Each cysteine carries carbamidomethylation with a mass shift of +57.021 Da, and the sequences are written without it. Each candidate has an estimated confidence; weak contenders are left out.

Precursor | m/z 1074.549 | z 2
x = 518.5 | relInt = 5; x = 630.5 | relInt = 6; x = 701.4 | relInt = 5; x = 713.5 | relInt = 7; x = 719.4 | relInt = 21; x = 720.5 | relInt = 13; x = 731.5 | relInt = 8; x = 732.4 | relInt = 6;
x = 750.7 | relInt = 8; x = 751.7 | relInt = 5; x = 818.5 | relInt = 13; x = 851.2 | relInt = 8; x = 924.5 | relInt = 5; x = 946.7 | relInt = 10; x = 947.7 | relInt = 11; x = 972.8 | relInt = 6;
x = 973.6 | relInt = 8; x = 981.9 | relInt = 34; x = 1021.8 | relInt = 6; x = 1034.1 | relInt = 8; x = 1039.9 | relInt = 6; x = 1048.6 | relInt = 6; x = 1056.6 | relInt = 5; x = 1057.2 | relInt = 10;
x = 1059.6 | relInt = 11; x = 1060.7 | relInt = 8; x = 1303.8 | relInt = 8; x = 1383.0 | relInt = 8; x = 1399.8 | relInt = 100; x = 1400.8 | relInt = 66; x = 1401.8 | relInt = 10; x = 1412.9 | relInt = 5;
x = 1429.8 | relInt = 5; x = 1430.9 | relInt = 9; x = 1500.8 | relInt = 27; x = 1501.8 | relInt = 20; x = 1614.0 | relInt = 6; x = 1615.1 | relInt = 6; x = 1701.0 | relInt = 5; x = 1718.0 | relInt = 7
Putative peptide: SVNFSLTPNEIKVSAEGEAR (0.99)
PTMs: none
Molecular formula: C92H150N26O33
Explained intensity: 74%
Cleavages seen: 10 of 19
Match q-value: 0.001
Source protein: Microtubule-associated protein 1B (Map1b, P14873)
Order taken from the database: S1-V2, P8-E10, S14-R20
Ion assignments: b5-NH3+ = 518.5 | b6-H2O+ = 630.5 | y7-H2O+ = 701.4 | y7+ = 719.4 | y7+ isotope = 720.5 | b7-H2O+ = 731.5 | y8+ = 818.5 | y16++ = 851.2 | y17++ = 924.5 | y9+ = 946.7 | y18++ = 981.9 | y10+ = 1059.6 | y10+ isotope = 1060.7 | y13+ = 1399.8 | y13+ isotope = 1400.8 | b13-NH3+ = 1412.9 | b13+ = 1429.8 | y14+ = 1500.8 | y14+ isotope = 1501.8 | y15+ = 1614.0 | y15+ isotope = 1615.1 | y16+ = 1701.0

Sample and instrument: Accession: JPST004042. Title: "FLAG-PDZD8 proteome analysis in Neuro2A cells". The specimen is from Mus musculus. Conditions of this sample: strain: Neuro2A; material: cells; extract: anti-FLAG immunoprecipitate, SDS-PAGE separated. The digestion used trypsin. For these measurements the instrument was LTQ Orbitrap. Fragment tolerance: 0.5 m/z.